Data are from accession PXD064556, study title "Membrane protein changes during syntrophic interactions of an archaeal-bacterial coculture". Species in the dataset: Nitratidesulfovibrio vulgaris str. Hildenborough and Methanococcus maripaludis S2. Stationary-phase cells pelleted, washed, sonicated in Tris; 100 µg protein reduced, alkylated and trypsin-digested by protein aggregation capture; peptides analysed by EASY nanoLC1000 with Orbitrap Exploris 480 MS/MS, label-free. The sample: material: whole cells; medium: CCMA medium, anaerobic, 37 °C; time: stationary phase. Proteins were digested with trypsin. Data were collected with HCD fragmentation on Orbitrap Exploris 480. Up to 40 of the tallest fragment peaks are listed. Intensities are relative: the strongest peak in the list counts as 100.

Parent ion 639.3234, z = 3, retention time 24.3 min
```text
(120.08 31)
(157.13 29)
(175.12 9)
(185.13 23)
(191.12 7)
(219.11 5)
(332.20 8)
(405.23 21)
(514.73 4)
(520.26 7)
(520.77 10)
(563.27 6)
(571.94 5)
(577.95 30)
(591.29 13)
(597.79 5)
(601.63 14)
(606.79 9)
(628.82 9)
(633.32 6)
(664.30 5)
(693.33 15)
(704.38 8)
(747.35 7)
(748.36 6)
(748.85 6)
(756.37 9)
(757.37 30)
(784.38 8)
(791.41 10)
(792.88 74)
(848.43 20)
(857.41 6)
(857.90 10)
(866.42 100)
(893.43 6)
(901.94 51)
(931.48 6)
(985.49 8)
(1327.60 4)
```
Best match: LAFAQERDHGSLADVMR
Reliability: 99%
Calculated mass: 1914.9370 Da | Precursor mass error: +5.9 ppm | Explained intensity: 93% | Cleavages seen: 14 of 16 | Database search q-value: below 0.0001 | Protein match: NADP-dependent malic enzyme-related protein (DVU_0414, Q72F04) | Residues: 237-253
What each peak is:
y15++ 866.42
y14++ 792.88
y16++ 901.94
Imm-F 120.08
y15+++ 577.95
y13++ 757.37
a2 157.13
b2 185.13
y3 405.23
y8 848.43
y12++ 693.33
y16+++ 601.63
y5 591.29
y15-NH3++ 857.90
y7 791.41
y1 175.12
y11++ 628.82
b14++ 756.37
b11++ 606.79
y6 704.38
y9 985.49
b3 332.20
internal AF-CO 191.12
y4 520.26
prec-H2O+++ 633.32
y15-H2O++ 857.41
b10++ 563.27
y13-NH3++ 748.85
y16-NH3++ 893.43
b8 931.48
y13-H2O++ 748.36
internal AF 219.11
b11-H2O++ 597.79